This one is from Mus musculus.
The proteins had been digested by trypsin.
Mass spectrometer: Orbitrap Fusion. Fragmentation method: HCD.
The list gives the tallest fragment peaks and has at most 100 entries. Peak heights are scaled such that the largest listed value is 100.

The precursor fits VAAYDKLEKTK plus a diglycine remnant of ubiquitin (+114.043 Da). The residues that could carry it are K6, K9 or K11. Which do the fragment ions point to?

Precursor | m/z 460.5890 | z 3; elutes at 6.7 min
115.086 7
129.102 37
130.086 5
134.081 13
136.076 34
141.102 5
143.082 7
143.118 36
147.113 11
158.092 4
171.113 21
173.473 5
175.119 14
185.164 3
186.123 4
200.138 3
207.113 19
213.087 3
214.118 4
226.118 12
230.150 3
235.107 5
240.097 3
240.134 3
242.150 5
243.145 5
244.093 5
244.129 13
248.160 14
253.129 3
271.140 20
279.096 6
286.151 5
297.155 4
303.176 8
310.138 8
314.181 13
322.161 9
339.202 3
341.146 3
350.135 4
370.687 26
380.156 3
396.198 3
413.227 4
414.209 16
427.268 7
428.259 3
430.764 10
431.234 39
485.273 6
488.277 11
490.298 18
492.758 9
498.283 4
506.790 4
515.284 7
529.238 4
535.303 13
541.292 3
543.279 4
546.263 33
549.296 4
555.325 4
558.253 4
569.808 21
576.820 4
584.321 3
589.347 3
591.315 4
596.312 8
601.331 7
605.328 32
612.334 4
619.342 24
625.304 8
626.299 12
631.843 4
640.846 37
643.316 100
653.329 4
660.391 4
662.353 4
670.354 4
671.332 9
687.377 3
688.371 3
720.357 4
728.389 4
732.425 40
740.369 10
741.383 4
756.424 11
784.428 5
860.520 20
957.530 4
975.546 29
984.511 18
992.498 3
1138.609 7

The answer is K9, corresponding to VAAYDKLEK[GG]TK. On the basis of y1 at 147.113 and y2 at 248.160, the site that fits is K9, not K11. Putting the modification on K9 matches y3 at 490.298, y4 at 619.342 and y5 at 732.425; putting it on K6 does not.

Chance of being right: 99%
Peak labels: 129.102 y1-H2O; 130.086 y1-NH3; 136.076 Y immonium; 143.118 a2; 147.113 y1; 171.113 b2; 230.150 y2-H2O; 242.150 b3; 248.160 y2; 350.135 int(AYD); 430.764 y6++; 485.273 int(LEK[GG]); 488.277 y7++; 490.298 y3; 569.808 y8++; 601.331 y4-H2O; 605.328 y9++; 619.342 y4; 631.843 y10-H2O++; 640.846 y10++; 732.425 y5; 860.520 y6; 957.530 y7-H2O; 975.546 y7; 1138.609 y8